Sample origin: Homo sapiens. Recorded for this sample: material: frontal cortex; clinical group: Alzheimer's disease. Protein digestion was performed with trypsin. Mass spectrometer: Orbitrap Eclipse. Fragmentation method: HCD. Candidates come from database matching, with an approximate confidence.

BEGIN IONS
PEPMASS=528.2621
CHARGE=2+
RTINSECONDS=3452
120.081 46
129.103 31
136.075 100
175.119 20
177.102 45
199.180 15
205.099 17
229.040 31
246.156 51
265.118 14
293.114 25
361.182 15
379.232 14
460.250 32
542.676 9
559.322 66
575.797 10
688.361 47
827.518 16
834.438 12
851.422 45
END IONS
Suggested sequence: GFYEVVDAR
Conf.: 0.99
Formula: C48H70N12O15
Calculated mass: 1054.5084 Da
Precursor error: +1.2 ppm
Intensity explained: 79%
Bonds covered: 7 of 8
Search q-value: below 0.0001
Protein: E3 ubiquitin-protein ligase HECW2 (HECW2, Q9P2P5)
Residues: 1428-1436
Observed mass: 1054.510 Da
Residues whose order the peaks leave open: G1-F2
Peak assignments:
m/z 136.075: imm Y
m/z 559.322: y(5)
m/z 246.156: y(2)
m/z 688.361: y(6)
m/z 120.081: imm F
m/z 851.422: y(7)
m/z 177.102: a(2)
m/z 460.250: y(4)
m/z 293.114: YE internal
m/z 175.119: y(1)
m/z 205.099: b(2)
m/z 361.182: y(3)
m/z 265.118: YE-CO internal